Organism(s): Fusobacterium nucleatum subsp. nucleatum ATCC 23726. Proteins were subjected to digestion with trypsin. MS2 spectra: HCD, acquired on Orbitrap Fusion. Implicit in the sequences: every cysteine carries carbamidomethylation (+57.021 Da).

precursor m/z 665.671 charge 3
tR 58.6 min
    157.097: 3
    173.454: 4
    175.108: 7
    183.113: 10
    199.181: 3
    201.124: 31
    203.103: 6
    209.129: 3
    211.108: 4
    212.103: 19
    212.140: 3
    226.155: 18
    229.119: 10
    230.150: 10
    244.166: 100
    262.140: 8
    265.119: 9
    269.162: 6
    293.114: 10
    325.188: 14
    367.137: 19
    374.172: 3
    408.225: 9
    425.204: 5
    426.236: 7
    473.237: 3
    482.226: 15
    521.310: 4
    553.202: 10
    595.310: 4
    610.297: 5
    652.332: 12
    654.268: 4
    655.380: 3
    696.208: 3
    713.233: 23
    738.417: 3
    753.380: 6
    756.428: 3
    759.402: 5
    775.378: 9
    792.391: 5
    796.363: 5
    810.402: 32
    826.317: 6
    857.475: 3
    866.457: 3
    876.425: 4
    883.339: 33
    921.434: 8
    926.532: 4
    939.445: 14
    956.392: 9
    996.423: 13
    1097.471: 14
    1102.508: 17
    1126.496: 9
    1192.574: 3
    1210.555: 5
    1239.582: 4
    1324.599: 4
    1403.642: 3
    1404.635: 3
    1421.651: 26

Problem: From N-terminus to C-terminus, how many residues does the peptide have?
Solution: 19 residues in total.

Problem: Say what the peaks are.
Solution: {"y2": 244.166, "y5": 473.237, "y6": 610.297, "y8": 796.363, "y9": 956.392, "y11": 1126.496, "y12": 1239.582, "b2": 203.103, "b6": 655.380, "b7": 756.428, "b9": 926.532, "b17^2+": 876.425, "y2-18": 226.155, "y15-18^2+": 775.378, "b3-18^2+": 157.097, "b7-18": 738.417, "b14-17^2+": 753.380, "b16-17^2+": 810.402, "a2": 175.108, "PNL internal": 325.188, "HGGD internal": 367.137, "PNLT internal": 426.236}

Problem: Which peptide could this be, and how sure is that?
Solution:
#1 TTKPNLTIGICGEHGGDPK | firm

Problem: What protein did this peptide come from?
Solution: Pyruvate, phosphate dikinase (ppdK, D5RDT8), residues 797 to 815.

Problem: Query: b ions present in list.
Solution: b2, b6, b7, b9 and b17.

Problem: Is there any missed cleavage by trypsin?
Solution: No site was missed.